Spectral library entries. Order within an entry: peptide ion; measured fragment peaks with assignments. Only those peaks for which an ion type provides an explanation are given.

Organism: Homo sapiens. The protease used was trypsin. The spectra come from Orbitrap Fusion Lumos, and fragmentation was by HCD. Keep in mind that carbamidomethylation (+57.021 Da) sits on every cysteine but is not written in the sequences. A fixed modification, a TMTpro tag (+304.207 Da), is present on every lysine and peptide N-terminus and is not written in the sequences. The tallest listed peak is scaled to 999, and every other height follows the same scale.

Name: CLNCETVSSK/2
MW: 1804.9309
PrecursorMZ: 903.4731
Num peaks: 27
305.214 321 cleaved tag
451.319 409 y(1)
465.245 681 b(1)
538.352 560 y(2)
550.333 133 a(2)
578.329 267 b(2)
625.383 999 y(3)
692.371 237 b(3)
724.451 342 y(4)
825.499 366 y(5)
852.402 263 b(4)
894.465 177 precursor-18(2+)
894.958 300 precursor-17(2+)
953.448 102 a(5)
954.545 211 y(6)
981.443 416 b(5)
1064.481 119 b(6)-18
1082.490 561 b(6)
1114.571 159 y(7)
1163.551 172 b(7)-18
1181.558 646 b(7)
1211.582 91 y(8)-17
1228.616 218 y(8)
1268.594 315 b(8)
1337.615 174 b(9)-18
1341.697 225 y(9)
1355.621 77 b(9)
How sure: 99%

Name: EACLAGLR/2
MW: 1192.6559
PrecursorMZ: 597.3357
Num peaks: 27
157.109 65 y(1)-18
158.093 230 y(1)-17
175.119 951 y(1)
271.177 131 y(2)-17
288.203 65 y(2)
305.215 137 cleaved tag
328.198 302 y(3)-17
345.159 91 internal ACL
345.225 165 y(3)
399.236 167 y(4)-17
406.263 95 a(1)
416.262 153 y(4)
434.258 364 b(1)
505.295 218 b(2)
512.319 55 y(5)-17
529.346 101 y(5)
588.331 202 precursor-18(2+)
637.331 95 a(3)
665.325 652 b(3)
689.377 148 y(6)
750.415 156 a(4)
760.413 999 y(7)
778.409 476 b(4)
849.446 495 b(5)
906.468 930 b(6)
991.559 114 a(7)
1019.545 134 b(7)
How sure: 99%

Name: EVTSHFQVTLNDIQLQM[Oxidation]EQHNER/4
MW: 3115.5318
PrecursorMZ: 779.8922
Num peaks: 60
110.071 397 imm H
120.081 92 imm F
175.119 183 y(1)
187.144 54 internal TL-28
201.123 52 internal VT
215.139 41 internal TL
228.134 58 internal QV
230.077 47 internal ND
242.150 82 internal IQ
276.134 82 internal FQ
304.162 44 y(2)
343.161 124 internal LND
418.204 205 y(3)
420.731 106 b(5)-18(2+)
429.736 358 b(5)(2+)
434.257 75 b(1)
444.209 89 internal TLND
503.270 233 b(6)(2+)
533.326 77 b(2)
535.724 65 y(8)-17(2+)
555.263 247 y(4)
567.300 546 b(7)(2+)
600.774 45 y(9)(2+)
601.275 56 y(9)(2+) 13C
616.834 369 b(8)(2+)
634.374 123 b(3)
658.353 334 b(9)-18(2+)
658.854 342 b(9)-18(2+) 13C
667.357 210 b(9)(2+)
683.322 182 y(5)
703.395 146 b(4)-18
714.894 156 b(10)-18(2+)
721.405 416 b(4)
723.900 64 b(10)(2+)
724.402 105 b(10)(2+) 13C
812.364 208 y(6)
829.925 114 b(12)-17(2+)
830.423 136 b(12)-17(2+) 13C
838.434 720 b(12)(2+)
838.936 999 b(12)(2+) 13C
858.465 124 b(5)
894.976 67 b(13)(2+)
895.401 281 y(7)-64
959.005 67 b(14)(2+)
959.400 169 y(7)
959.507 144 b(14)(2+) 13C
1005.533 93 b(6)
1023.459 293 y(8)-64
1070.440 53 y(8)-17
1071.436 54 y(8)-17 13C
1087.457 170 y(8)
1133.593 60 b(7)
1136.542 243 y(9)-64
1200.542 140 y(9)
1264.602 105 y(10)-64
1265.604 123 y(10)-64 13C
1311.580 47 y(10)-17
1328.601 72 y(10)
1329.603 84 y(10) 13C
1398.675 102 b(21)-17(2+)
How sure: 99%

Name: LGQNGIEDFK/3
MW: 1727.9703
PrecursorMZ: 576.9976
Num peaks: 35
120.081 234 imm F
144.077 31 internal NG-28
172.071 63 internal NG
186.087 19 internal GQ
215.139 22 internal IE-28
227.066 44 internal ED-18
243.133 18 internal IE
245.077 46 internal ED
299.698 82 y(2)(2+)
300.130 20 internal GQN
305.214 142 cleaved tag
390.303 66 a(1)
418.299 376 b(1)
451.320 786 y(1)
475.320 190 b(2)
575.384 45 a(3)
598.388 442 y(2)
603.378 487 b(3)
689.428 18 a(4)
695.403 30 y(3)-18
700.392 16 b(4)-17
713.415 371 y(3)
717.421 155 b(4)
746.447 34 a(5)
756.432 41 b(5)-18
757.415 45 b(5)-17
774.442 999 b(5)
824.447 153 y(4)-18
842.457 510 y(4)
859.532 63 a(6)
870.498 42 b(6)-17
887.526 121 b(6)
999.548 17 b(7)-17
1016.571 19 b(7)
1131.595 61 b(8)
How sure: 99%

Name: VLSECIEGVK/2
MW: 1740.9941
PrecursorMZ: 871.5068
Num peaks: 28
305.214 357 cleaved tag
376.288 293 a(1)
404.283 956 b(1)
451.320 999 y(1)
517.367 446 b(2)
550.389 134 y(2)
604.398 240 b(3)
607.410 687 y(3)
705.449 60 a(4)
733.442 230 b(4)
736.452 320 y(4)
849.536 98 y(5)
862.502 162 precursor-18(2+)
862.990 57 precursor-17(2+)
865.475 100 a(5)
893.471 376 b(5)
978.564 126 a(6)
1006.557 298 b(6)
1009.566 261 y(6)
1107.596 48 a(7)
1135.597 538 b(7)
1138.609 171 y(7)
1192.620 527 b(8)
1207.626 51 y(8)-18
1225.640 393 y(8)
1263.691 124 a(9)
1291.688 354 b(9)
1338.726 527 y(9)
How sure: 99%